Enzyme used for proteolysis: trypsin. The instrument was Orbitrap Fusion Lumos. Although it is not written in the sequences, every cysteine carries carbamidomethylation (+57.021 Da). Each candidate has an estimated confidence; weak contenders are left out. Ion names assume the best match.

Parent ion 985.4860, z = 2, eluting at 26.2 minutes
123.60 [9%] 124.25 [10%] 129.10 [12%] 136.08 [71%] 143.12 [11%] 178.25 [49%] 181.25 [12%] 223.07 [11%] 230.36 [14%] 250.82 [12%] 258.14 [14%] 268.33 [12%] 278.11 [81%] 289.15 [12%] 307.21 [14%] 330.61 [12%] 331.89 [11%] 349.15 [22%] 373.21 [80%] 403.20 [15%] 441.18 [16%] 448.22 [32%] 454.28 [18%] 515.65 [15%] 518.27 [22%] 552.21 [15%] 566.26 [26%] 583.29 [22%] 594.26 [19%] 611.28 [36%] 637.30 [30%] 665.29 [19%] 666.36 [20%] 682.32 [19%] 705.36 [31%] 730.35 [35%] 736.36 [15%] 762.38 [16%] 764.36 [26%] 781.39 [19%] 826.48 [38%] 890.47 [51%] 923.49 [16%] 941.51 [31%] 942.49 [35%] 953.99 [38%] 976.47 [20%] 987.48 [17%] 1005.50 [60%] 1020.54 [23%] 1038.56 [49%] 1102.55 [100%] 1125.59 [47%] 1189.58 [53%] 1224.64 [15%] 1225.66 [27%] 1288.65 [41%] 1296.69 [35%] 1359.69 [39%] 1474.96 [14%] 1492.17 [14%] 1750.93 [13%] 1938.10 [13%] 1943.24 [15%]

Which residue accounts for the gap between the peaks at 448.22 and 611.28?
The interval measures 163.06 and matches tyrosine (Y), residue mass 163.06.

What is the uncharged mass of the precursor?
1968.957 Da. Working: subtract the proton mass 1.00728 from the m/z, then multiply by 2.

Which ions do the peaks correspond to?
* 373.21 = y3 +PEK
* 705.36 = y6 +GM[+15.9949]K
* 890.47 = y8 +GK
* 1005.50 = y9 +D
* 1102.55 = y10 +P
* 1189.58 = y11 +S
* 1288.65 = y12 +V
* 1359.69 = y13 +A
* 448.22 = b4
* 611.28 = b5 +Y
* 682.32 = b6 +A
* 781.39 = b7 +V
* 129.10 = y1-H2O
* 258.14 = y2-H2O
* 826.48 = y8-CH4SO
* 941.51 = y9-CH4SO
* 1038.56 = y10-CH4SO
* 1125.59 = y11-CH4SO
* 594.26 = b5-NH3
* 665.29 = b6-NH3
* 764.36 = b7-NH3
* 143.12 = a2
* 583.29 = a5
* 976.47 = parent-H2O(2+)
* 278.11 = internal YN
* 349.15 = internal NYA
* 441.18 = internal YNY
* 136.08 = imm(Y)

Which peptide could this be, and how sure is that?
  GLYNYAVSPDGKGM[+15.9949]KPEK 99%

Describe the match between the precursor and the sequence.
Theory gives m/z 985.4880; the error is then -2.1 ppm.

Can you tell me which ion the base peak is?
Identity of m/z 1102.55: y10 - the last 10 residues (PDGKGMKPEK), charge 1+.